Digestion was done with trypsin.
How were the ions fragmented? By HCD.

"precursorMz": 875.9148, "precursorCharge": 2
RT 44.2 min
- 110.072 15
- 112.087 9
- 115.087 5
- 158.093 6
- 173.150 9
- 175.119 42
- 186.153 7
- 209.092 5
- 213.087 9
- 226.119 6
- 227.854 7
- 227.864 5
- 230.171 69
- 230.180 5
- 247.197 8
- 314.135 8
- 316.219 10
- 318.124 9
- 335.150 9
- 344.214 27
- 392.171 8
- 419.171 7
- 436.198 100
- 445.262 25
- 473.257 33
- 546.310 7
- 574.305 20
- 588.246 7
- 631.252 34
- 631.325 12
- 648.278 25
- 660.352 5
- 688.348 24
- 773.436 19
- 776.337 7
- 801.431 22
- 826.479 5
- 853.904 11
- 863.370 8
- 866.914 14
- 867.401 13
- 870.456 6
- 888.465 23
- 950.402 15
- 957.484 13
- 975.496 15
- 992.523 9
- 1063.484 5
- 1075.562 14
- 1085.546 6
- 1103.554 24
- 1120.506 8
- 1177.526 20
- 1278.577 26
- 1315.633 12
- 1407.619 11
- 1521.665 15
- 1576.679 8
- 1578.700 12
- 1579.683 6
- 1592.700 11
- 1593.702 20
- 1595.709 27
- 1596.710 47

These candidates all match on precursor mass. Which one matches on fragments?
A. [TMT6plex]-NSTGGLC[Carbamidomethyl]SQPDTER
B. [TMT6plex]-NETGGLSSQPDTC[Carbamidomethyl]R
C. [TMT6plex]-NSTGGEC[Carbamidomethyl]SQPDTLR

Answer: B

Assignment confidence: 99%
Fragment annotation: 175.119 [y1+], 335.150 [y2+], 436.198 [y3+], 648.278 [y5+], 776.337 [y6+], 863.370 [y7+], 950.402 [y8+], 1063.484 [y9+], 1120.506 [y10+], 1177.526 [y11+], 1278.577 [y12+], 1407.619 [y13+], 344.214 [b1+], 473.257 [b2+], 574.305 [b3+], 631.325 [b4+], 688.348 [b5+], 801.431 [b6+], 888.465 [b7+], 975.496 [b8+], 1103.554 [b9+], 1315.633 [b11+], 158.093 [y1-NH3+], 318.124 [y2-NH3+], 419.171 [y3-NH3+], 631.252 [y5-NH3+], 870.456 [b7-H2O+], 957.484 [b8-H2O+], 1085.546 [b9-H2O+], 316.219 [a1+], 445.262 [a2+], 546.310 [a3+], 660.352 [a5+], 773.436 [a6+], 1075.562 [a9+], 866.914 [p-H2O++], 867.401 [p-NH3++], 213.087 [int. PD], 226.119 [int. QP], 314.135 [int. PDT], 112.087 [immonium R-NH3], 230.171 [cleaved tag]